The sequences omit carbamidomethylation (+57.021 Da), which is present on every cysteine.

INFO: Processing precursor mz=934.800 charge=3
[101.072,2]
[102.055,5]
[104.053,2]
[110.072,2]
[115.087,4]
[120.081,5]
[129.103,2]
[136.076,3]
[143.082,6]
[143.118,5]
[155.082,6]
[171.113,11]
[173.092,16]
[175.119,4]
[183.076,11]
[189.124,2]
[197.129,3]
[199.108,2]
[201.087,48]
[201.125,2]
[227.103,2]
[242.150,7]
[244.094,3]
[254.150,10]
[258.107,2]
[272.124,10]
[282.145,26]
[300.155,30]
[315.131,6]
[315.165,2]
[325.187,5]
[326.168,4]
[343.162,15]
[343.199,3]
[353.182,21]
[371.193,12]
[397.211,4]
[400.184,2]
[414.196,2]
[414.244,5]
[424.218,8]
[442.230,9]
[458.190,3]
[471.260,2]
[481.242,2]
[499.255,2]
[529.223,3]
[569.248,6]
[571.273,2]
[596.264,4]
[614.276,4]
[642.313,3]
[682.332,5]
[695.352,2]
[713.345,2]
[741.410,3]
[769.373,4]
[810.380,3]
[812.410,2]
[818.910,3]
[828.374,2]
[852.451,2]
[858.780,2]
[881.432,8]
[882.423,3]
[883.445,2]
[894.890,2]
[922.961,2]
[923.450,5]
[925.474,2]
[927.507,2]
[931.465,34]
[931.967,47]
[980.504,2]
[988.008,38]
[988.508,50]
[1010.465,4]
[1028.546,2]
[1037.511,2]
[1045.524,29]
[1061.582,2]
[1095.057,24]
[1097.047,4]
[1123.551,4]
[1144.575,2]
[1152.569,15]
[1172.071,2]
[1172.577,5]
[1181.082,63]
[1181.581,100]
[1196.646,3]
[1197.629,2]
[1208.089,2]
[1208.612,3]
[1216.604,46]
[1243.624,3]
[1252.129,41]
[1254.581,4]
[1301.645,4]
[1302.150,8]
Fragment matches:
175.119 → y1 +R
569.248 → y4 +SCF
682.332 → y5 +L
810.380 → y6 +Q
881.432 → y7 +A
1010.465 → y8 +E
1123.551 → y9 +L
769.373 → y12++ +REE
818.910 → y13++ +V
931.465 → y15++ +PQ
988.008 → y16++ +L
1045.524 → y17++ +D
1095.057 → y18++ +V
1152.569 → y19++ +D
1181.082 → y20++ +G
1216.604 → y21++ +A
1252.129 → y22++ +A
1301.645 → y23++ +V
201.087 → b2 +EA
300.155 → b3 +V
371.193 → b4 +A
442.230 → b5 +A
499.255 → b6 +G
614.276 → b7 +D
713.345 → b8 +V
828.374 → b9 +D
922.961 → y15-NH3++
1172.071 → y20-H2O++
1172.577 → y20-NH3++
1208.089 → y21-NH3++
183.076 → b2-H2O
282.145 → b3-H2O
353.182 → b4-H2O
424.218 → b5-H2O
481.242 → b6-H2O
596.264 → b7-H2O
923.450 → b10-H2O
102.055 → a1
173.092 → a2
343.199 → a4
115.087 → internal AA-CO
143.082 → internal AA
143.118 → internal AV-CO
171.113 → internal AV
201.125 → internal LS
242.150 → internal QL
244.094 → internal AGD
272.124 → internal GDV
315.131 → internal AAGD
325.187 → internal PQV
343.162 → internal AGDV
101.072 → Q immonium
120.081 → F immonium
931.967 → y15++ 13C
988.508 → y16++ 13C
1181.581 → y20++ 13C
1302.150 → y23++ 13C
Suggested sequence: EAVAAGDVDLPQVREELEAQLSCFR
Estimated confidence: 99%
PTMs: only the fixed ones
Explained intensity: 88%
Backbone bonds with an ion: 18 of 24
Taxon: Homo sapiens

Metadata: The sample material stems from Homo sapiens. Sample conditions: extract: whole proteome; method: triplex SILAC (light/medium/heavy), basic reversed-phase fractionation, Q Exactive; silac mix: light DMSO, medium lenalidomide 1 uM, heavy lenalidomide 10 uM; fraction: 09. The protease used was trypsin. Dissociation method: HCD.